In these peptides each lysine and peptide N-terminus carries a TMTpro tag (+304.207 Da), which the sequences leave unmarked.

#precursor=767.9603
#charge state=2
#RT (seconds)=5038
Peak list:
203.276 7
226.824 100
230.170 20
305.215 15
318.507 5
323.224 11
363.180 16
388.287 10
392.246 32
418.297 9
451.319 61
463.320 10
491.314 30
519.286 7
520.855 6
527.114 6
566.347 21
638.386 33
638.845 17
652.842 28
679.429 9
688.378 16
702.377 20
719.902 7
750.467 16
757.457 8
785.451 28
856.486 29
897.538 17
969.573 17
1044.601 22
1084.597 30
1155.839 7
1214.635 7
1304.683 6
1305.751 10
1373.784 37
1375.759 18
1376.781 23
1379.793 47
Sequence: SVFFALDK
Chance of being right: 99%
Alternative assignments: -
Formula: C61[13C]14H117N11[15N]4O18
Matched intensity: 46%
Species: Bdellovibrio bacteriovorus
Order taken from the database: none
Assigned peaks: whole tag at 305.215, b1 at 392.246, y1 at 451.319, a2 at 463.320, b2 at 491.314, y2 at 566.347, b3 at 638.386, y3 at 679.429, y4 at 750.467, a4 at 757.457, b4 at 785.451, b5 at 856.486, y5 at 897.538, b6 at 969.573, y6 at 1044.601, b7 at 1084.597

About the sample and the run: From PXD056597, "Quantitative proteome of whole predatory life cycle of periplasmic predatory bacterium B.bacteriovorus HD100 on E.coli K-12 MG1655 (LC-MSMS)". The sample was taken from Bdellovibrio bacteriovorus HD100. The digestion used trypsin. The instrument in this experiment was Orbitrap Fusion Lumos.